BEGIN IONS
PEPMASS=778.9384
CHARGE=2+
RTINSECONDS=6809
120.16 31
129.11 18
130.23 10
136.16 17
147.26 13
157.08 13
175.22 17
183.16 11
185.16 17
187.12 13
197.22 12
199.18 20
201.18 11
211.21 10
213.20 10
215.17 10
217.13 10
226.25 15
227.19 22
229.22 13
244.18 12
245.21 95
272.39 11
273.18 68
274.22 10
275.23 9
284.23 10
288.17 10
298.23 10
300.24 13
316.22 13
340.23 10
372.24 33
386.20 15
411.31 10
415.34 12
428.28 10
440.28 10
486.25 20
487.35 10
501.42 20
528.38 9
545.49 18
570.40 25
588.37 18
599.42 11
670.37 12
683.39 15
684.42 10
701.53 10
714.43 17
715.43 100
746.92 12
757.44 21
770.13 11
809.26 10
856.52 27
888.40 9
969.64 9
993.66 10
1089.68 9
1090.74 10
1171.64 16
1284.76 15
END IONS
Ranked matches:
1) [Delta:H(2)C(2)]-FVIDSIVSAINPQK (confidence 0.85)
Mods: an acetaldehyde adduct on the N-terminus
Theoretical neutral mass: 1555.8610 Da
Share of listed intensity explained: 46%
Cleavages seen: 12 of 13
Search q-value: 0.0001
Observed mass: 1555.862 Da
Peaks accounted for: [(147.26, "y1"), (275.23, "y2"), (372.24, "y3"), (486.25, "y4"), (599.42, "y5"), (670.37, "y6"), (757.44, "y7"), (856.52, "y8"), (969.64, "y9"), (1171.64, "y11"), (1284.76, "y12"), (273.18, "b2"), (386.20, "b3"), (501.42, "b4"), (588.37, "b5"), (701.53, "b6"), (129.11, "y1-H2O"), (570.40, "b5-H2O"), (683.39, "b6-H2O"), (245.21, "a2"), (770.13, "precursor-H2O^2+"), (120.16, "imm(F)")]

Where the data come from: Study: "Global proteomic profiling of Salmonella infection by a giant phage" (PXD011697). Recorded for this sample: organism: Salmonella enterica serovar Typhimurium; material: cells; medium: M9CA medium with glucose. enzyme=trypsin. Spectra were acquired on Orbitrap Fusion Lumos. Fragments were measured at unit resolution, so match them within 0.5 m/z.